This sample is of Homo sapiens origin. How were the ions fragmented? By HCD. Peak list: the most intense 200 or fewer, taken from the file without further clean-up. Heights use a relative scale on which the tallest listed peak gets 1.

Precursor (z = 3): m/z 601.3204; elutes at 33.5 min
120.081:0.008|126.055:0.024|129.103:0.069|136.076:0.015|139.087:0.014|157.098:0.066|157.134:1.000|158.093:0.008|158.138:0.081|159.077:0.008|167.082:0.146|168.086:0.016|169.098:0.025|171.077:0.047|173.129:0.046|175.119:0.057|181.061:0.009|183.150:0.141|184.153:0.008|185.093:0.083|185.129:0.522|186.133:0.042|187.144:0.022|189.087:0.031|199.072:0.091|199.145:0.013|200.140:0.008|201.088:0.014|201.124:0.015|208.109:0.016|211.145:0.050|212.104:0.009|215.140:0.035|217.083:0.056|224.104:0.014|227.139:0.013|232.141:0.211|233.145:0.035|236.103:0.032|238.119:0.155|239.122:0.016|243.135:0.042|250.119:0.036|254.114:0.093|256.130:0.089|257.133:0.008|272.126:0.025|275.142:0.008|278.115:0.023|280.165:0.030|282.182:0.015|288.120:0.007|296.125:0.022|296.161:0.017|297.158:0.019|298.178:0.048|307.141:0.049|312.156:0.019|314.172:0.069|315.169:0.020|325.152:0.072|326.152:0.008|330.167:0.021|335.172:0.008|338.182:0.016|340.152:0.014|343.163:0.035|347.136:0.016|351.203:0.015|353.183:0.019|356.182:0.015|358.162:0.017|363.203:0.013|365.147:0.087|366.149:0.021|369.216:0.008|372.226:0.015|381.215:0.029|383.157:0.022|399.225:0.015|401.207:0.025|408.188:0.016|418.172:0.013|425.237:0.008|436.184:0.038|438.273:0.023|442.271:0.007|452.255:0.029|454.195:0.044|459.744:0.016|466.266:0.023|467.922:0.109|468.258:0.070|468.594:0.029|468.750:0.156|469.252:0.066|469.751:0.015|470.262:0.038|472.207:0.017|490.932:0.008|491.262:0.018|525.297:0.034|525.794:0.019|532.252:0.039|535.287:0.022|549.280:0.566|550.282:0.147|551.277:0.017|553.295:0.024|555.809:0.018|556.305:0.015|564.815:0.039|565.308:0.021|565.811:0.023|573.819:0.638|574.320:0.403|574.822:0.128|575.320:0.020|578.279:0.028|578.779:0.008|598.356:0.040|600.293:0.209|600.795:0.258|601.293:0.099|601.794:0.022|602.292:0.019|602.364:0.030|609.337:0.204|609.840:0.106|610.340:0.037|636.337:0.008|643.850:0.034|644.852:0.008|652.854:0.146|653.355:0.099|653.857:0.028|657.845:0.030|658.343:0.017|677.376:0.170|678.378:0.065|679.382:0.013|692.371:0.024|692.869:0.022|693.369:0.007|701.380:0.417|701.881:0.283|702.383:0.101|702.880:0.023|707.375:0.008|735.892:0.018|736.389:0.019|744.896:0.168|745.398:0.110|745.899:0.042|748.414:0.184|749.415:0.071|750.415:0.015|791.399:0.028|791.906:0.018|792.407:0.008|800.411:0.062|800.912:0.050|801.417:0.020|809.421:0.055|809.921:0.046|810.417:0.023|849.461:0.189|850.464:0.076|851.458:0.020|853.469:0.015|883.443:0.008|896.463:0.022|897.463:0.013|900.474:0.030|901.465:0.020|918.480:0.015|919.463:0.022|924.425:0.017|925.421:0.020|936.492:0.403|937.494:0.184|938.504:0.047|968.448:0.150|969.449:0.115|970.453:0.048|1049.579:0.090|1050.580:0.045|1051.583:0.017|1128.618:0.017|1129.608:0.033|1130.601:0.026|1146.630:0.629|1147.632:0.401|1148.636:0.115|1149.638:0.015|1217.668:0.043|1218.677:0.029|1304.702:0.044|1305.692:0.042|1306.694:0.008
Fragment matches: 175.119 y1, 338.182 y2, 549.280 y4, 275.142 y4++, 677.376 y5, 748.414 y6, 849.461 y7, 425.237 y7++, 936.492 y8, 468.750 y8++, 1049.579 y9, 525.297 y9++, 1146.630 y10, 573.819 y10++, 1217.668 y11, 609.337 y11++, 1304.702 y12, 652.854 y12++, 701.380 y13++, 744.896 y14++, 809.421 y15++, 185.129 b2, 314.172 b3, 401.207 b4, 158.093 y1-NH3, 532.252 y4-NH3, 918.480 y8-H2O, 919.463 y8-NH3, 459.744 y8-H2O++, 1128.618 y10-H2O, 1129.608 y10-NH3, 564.815 y10-H2O++, 565.308 y10-NH3++, 643.850 y12-H2O++, 692.371 y13-H2O++, 735.892 y14-H2O++, 736.389 y14-NH3++, 800.411 y15-H2O++, 296.161 b3-H2O, 157.134 a2, 157.098 int. SP-CO, 159.077 int. SA, 167.082 int. SP-H2O, 169.098 int. AP, 171.077 int. ST-H2O, 173.129 int. IS-CO, 183.150 int. PI-CO, 185.093 int. SP, 189.087 int. ST, 199.072 int. ES-H2O, 200.140 int. AK, 201.124 int. IS, 211.145 int. PI, 212.104 int. PN, 215.140 int. LE-CO, 217.083 int. ES, 238.119 int. PSA-H2O, 243.135 int. LE, 250.119 int. NY-CO, 254.114 int. SPS-H2O, 256.130 int. PSA, 272.126 int. SPS, 278.115 int. NY, 280.165 int. PIS-H2O, 282.182 int. API, 298.178 int. PIS, 312.156 int. LES-H2O, 330.167 int. LES, 343.163 int. SPSA, 353.183 int. PSAP, 369.216 int. SAPI, 399.225 int. PIST, 466.266 int. PSAPI, 470.262 int. PISTA, 598.356 int. PISTAK, 136.076 immonium Y, 158.138 a2 M+1, 168.086 int. SP-H2O M+1, 184.153 int. PI-CO M+1, 186.133 b2 M+1, 239.122 int. PSA-H2O M+1, 257.133 int. PSA M+1, 469.252 y8++ M+1, 469.751 y8++ M+2, 550.282 y4 M+1, 565.811 y10-NH3++ M+1, 574.320 y10++ M+1, 574.822 y10++ M+2, 575.320 y10++ M+3, 609.840 y11++ M+1, 610.340 y11++ M+2, 653.355 y12++ M+1, 653.857 y12++ M+2, 678.378 y5 M+1, 679.382 y5 M+2, 692.869 y13-H2O++ M+1, 693.369 y13-H2O++ M+2, 701.881 y13++ M+1, 702.383 y13++ M+2, 702.880 y13++ M+3, 745.398 y14++ M+1, 745.899 y14++ M+2, 749.415 y6 M+1, 750.415 y6 M+2, 800.912 y15-H2O++ M+1, 801.417 y15-H2O++ M+2, 809.921 y15++ M+1, 810.417 y15++ M+2, 850.464 y7 M+1, 937.494 y8 M+1, 938.504 y8 M+2, 1050.580 y9 M+1, 1051.583 y9 M+2, 1147.632 y10 M+1, 1148.636 y10 M+2, 1149.638 y10 M+3, 1218.677 y11 M+1
Peptide call: ALESPSAPISTAKPNYR [near certain]
Protein: Pro-interleukin-16 (IL16, Q14005)
Precursor neutral mass: 1800.939 Da
Order not shown by the fragments: A1-L2, P14-N15